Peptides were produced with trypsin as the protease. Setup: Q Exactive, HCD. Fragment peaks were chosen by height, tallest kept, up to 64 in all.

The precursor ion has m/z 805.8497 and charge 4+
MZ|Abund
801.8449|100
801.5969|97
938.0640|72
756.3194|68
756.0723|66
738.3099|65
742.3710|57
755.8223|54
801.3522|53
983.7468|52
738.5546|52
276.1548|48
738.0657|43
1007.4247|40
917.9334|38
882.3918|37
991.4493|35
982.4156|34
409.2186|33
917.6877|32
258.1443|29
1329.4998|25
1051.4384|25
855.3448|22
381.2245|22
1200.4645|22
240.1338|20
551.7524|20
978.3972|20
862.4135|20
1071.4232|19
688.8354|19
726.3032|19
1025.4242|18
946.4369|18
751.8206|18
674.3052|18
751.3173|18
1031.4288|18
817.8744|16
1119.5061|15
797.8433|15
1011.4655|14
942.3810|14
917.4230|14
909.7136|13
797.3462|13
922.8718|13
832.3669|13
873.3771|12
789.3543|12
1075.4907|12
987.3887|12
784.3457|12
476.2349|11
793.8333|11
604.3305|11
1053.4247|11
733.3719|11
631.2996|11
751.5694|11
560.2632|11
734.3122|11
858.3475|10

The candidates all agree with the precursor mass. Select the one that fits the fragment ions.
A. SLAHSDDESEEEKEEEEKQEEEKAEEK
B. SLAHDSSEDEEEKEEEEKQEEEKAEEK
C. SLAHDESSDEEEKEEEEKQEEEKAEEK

Option A, SLAHSDDESEEEKEEEEKQEEEKAEEK. Compare the matched b and y ions: 34 for A, 30 for B and 30 for C.

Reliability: 99%
Explained peaks: 276.1548 y2, 476.2349 y4, 604.3305 y5, 733.3719 y6, 862.4135 y7, 991.4493 y8, 1119.5061 y9, 560.2632 y9++, 688.8354 y11++, 817.8744 y13++, 882.3918 y14++, 946.4369 y15++, 631.2996 y15+++, 674.3052 y16+++, 1075.4907 y17++, 789.3543 y19+++, 832.3669 y20+++, 938.0640 y23+++, 983.7468 y24+++, 738.0657 y24++++, 1007.4247 y25+++, 755.8223 y25++++, 409.2186 b4, 726.3032 b7, 855.3448 b8, 942.3810 b9, 1071.4232 b10, 1200.4645 b11, 1329.4998 b12, 793.8333 b14++, 858.3475 b15++, 922.8718 b16++, 987.3887 b17++, 1051.4384 b18++, 982.4156 b25+++, 1025.4242 b26+++, 258.1443 y2-H2O, 551.7524 y9-NH3++, 873.3771 y14-H2O++, 1053.4247 b10-H2O, 978.3972 b17-H2O++, 381.2245 a4, 801.3522 precursor-H2O++++, 801.5969 precursor-NH3++++, 738.3099 y24++++ isotope, 738.5546 y24++++ 2nd isotope, 756.0723 y25++++ isotope, 756.3194 y25++++ 2nd isotope, 801.8449 precursor-NH3++++ isotope